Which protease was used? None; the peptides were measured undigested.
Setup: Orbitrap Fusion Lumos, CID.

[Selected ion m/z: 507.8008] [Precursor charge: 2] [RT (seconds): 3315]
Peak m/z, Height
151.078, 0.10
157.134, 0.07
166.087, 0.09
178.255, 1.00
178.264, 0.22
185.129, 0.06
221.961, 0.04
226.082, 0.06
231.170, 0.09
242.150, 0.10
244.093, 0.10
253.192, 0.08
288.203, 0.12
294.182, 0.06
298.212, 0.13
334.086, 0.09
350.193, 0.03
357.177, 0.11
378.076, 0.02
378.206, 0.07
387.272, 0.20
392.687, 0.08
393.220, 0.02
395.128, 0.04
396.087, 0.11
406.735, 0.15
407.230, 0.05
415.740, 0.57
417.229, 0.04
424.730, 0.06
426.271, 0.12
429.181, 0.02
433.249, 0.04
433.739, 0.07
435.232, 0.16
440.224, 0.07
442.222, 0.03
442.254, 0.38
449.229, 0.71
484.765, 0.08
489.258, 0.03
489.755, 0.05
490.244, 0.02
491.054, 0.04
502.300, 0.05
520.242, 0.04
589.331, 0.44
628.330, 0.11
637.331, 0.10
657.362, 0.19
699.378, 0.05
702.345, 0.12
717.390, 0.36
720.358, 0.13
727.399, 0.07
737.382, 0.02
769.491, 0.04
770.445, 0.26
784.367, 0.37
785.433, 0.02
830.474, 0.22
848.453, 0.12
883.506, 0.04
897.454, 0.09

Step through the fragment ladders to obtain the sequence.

Precursor: m/z 507.8008; charge: 2+; neutral mass: 1013.587 Da.

y fragments, read from the C-terminus, starting with one water and one proton (19.018):
y2 288.203: +269.185 = a gap that may be L/I + R (this step gives no order)
y3 387.272: +99.069 = V
y4 502.300: +115.028 = D
y5 589.331: +87.031 = S
y6 717.390: +128.059 = Q
y7 830.474: +113.084 = L/I
What is left from the last y ion to MH+: 184.12 = a gap that may be A + L/I (this step gives no order)

b series, read from the N-terminus, starting from a proton (1.007):
b2 185.129: +184.122 = a gap that may be A + L/I (this step gives no order)
b3 298.212: +113.083 = L/I
b4 426.271: +128.059 = Q
b6 628.330: +202.059 = a gap that may be A + M, or C + V, or D + S (this step gives no order)
b7 727.399: +99.069 = V
b8 883.506: +156.107 = R
Final b -> MH+ less water: 113.08 = L/I

That gives <gap 184.122>LQSDVRL; these steps do not settle the rest. Each L may be isoleucine.

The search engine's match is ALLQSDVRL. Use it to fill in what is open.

AL weighs 184.121, for the gap of 184.122.
Peptide mass: 1013.587 Da (calculated).

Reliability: 0.99
Interpreted peaks:
  157.13 a2
  185.13 b2
  288.20 y2
  298.21 b3
  350.19 y6-18^2
  387.27 y3
  406.74 y7-18^2
  407.23 y7-17^2
  415.74 y7^2
  426.27 b4
  433.25 b8-18^2
  433.74 b8-17^2
  442.25 b8^2
  502.30 y4
  589.33 y5
  628.33 b6
  699.38 y6-18
  717.39 y6
  727.40 b7
  830.47 y7
  883.51 b8
Further peaks fit a co-eluting peptide: NEIYTVKF [z=2] - y1 166.09, b2 244.09, y2 294.18, b3 357.18, b4 520.24, y5 657.36, b6 720.36, y6 770.45, b7 848.45